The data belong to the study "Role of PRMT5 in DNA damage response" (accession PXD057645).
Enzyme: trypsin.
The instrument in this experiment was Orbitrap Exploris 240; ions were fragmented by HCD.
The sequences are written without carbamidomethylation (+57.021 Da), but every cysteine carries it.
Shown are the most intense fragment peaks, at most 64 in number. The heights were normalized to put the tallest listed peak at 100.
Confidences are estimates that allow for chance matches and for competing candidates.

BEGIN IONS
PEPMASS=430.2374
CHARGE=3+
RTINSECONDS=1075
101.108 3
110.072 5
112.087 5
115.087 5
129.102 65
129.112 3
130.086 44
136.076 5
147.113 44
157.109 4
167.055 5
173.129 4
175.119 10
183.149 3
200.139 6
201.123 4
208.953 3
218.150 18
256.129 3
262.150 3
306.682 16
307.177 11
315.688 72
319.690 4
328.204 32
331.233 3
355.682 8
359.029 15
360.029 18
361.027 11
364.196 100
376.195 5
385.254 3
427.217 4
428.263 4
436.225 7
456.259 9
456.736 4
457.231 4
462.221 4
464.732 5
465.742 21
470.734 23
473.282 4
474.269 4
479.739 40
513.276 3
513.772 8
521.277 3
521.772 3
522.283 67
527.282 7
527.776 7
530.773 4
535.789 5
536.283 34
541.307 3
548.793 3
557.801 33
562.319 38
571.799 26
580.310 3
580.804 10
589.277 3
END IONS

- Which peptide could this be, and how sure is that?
  RLGERN[+0.9840]GSSLAK
Est. probability: 0.98

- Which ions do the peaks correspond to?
  b6^2 364.20, y1-H2O 129.10, y1 147.11, y1-NH3 130.09, b9^2 479.74, y6 562.32, b10^2 536.28, y11-H2O^2 557.80, b11^2 571.80, b9-H2O^2 470.73, y2 218.15, b5^2 306.68, b4 456.26, b6-NH3^2 355.68, b8^2 436.23, y2-H2O 200.14, imm R-NH3 112.09, y2-NH3 201.12, b8-H2O^2 427.22, a4 428.26, a1 129.11, y3 331.23, imm K 101.11

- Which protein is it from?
  Histone H1.10 (H1-10, Q92522), residues 58 to 69.

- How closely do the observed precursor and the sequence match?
  The expected m/z is 430.2371, making the error +0.7 ppm.

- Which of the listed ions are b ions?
  b4, b5, b6, b8, b9, b10 and b11.

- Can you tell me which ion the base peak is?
  The ion b6^2 gives the peak at m/z 364.196; it corresponds to the first 6 residues (RLGERN), charge 2+.